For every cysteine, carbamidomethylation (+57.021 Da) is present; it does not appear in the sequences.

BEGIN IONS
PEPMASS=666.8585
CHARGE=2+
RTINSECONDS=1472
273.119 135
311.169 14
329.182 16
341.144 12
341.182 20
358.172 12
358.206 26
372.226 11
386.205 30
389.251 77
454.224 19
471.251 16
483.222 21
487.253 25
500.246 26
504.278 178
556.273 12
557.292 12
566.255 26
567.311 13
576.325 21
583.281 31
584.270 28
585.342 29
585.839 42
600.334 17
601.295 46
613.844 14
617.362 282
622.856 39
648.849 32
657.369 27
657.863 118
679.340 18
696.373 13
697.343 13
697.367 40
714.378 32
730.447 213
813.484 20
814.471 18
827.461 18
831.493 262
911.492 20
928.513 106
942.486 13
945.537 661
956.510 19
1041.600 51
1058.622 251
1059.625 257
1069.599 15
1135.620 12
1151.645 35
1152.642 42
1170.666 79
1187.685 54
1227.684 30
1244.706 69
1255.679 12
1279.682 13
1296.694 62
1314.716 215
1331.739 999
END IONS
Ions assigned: 389.251 = y3, 504.278 = y4, 617.362 = y5, 730.447 = y6, 831.493 = y7, 945.537 = y8, 1058.622 = y9, 372.226 = y3-NH3, 487.253 = y4-NH3, 600.334 = y5-NH3, 813.484 = y7-H2O, 814.471 = y7-NH3, 928.513 = y8-NH3, 1041.600 = y9-NH3, 613.844 = y11-H2O++, 483.222 = b5-H2O, 584.270 = b6-H2O, 329.182 = INT internal, 358.172 = DNK internal, 1059.625 = y9 13C
Best hit: SGQ[Deamidated]INTIIDNKK with an M+1 precursor (fair, 75%); else SGQIN[Deamidated]TIIDNKK with an M+1 precursor (speculative, 15%)

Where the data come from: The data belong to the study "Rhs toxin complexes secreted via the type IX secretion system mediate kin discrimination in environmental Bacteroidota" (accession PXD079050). Origin (species): Chryseobacterium nematophagum. Experimental condition: material: culture supernatant (secreted proteins); genotype: wild type; time: overnight culture; extract: TCA precipitation. Proteins were proteolysed with trypsin. Data were collected on timsTOF HT.